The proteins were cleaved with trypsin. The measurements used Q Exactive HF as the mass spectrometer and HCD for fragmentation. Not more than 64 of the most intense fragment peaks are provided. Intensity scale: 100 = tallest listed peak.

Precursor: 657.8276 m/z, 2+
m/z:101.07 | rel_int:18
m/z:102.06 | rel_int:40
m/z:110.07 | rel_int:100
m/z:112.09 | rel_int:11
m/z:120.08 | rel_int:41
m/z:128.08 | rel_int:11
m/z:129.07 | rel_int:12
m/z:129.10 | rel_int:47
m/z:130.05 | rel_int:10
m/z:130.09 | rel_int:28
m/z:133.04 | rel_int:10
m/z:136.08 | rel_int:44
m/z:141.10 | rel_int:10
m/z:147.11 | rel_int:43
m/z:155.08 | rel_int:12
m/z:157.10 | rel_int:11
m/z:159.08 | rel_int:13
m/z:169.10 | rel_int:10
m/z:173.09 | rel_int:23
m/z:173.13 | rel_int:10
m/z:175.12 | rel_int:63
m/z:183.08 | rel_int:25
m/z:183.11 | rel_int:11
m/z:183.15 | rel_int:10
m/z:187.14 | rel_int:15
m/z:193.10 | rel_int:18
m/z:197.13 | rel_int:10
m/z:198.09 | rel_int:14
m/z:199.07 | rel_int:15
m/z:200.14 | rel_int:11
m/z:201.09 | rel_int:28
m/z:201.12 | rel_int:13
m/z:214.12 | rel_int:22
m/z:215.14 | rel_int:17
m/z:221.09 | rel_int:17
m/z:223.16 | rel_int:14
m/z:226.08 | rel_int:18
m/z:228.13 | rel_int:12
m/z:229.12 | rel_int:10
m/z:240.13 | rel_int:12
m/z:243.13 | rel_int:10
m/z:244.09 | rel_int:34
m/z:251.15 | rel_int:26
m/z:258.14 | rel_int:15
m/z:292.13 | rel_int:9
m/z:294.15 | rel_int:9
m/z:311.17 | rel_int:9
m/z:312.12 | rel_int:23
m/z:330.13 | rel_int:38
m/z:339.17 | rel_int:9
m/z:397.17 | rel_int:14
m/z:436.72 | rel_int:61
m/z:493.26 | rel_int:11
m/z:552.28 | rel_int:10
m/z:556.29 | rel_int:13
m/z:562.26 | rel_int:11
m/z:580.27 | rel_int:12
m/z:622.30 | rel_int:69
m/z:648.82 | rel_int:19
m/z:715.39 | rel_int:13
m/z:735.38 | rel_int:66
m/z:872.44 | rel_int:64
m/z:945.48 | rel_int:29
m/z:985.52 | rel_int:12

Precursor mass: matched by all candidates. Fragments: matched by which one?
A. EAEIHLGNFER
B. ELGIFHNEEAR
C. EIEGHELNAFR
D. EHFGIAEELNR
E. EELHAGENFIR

Choice A (EAEIHLGNFER).

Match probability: 99%
Interpreted peaks: 110.07 imm(H), 622.30 y5, 735.38 y6, 872.44 y7, 175.12 y1, 436.72 y7++, 120.08 imm(F), 102.06 a1, 330.13 b3, 201.09 b2, 251.15 internal-IH, 183.08 b2-H2O, 173.09 a2, 312.12 b3-H2O, 648.82 precursor-H2O++, 215.14 internal-EI-CO, 223.16 internal-IH-CO, 580.27 b5, 985.52 y8, 562.26 b5-H2O, 112.09 imm(R-NH3), 493.26 y8++, 552.28 a5, 243.13 internal-EI